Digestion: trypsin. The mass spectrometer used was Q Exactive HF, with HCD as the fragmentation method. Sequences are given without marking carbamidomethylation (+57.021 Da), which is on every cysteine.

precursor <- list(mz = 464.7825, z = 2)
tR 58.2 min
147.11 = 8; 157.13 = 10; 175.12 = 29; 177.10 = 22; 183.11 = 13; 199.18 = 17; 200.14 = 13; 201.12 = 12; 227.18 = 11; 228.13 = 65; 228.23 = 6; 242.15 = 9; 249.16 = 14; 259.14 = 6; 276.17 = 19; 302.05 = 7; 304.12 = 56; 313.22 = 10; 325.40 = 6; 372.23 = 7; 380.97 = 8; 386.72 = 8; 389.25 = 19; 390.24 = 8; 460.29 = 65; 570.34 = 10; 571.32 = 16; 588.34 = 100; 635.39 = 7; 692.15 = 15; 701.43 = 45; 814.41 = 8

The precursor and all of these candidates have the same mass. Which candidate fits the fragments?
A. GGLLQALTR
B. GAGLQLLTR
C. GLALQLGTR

Best fit: A
Compare the matched b and y ions: 7 for A, 3 for B and 3 for C.

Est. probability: 99%
Peak identities: 175.12: y1+, 276.17: y2+, 389.25: y3+, 460.29: y4+, 588.34: y5+, 701.43: y6+, 228.13: b3+, 259.14: y2-NH3+, 372.23: y3-NH3+, 570.34: y5-H2O+, 571.32: y5-NH3+, 635.39: b7-H2O+, 200.14: a3+, 199.18: internal-LL-CO, 227.18: internal-LL, 242.15: internal-LQ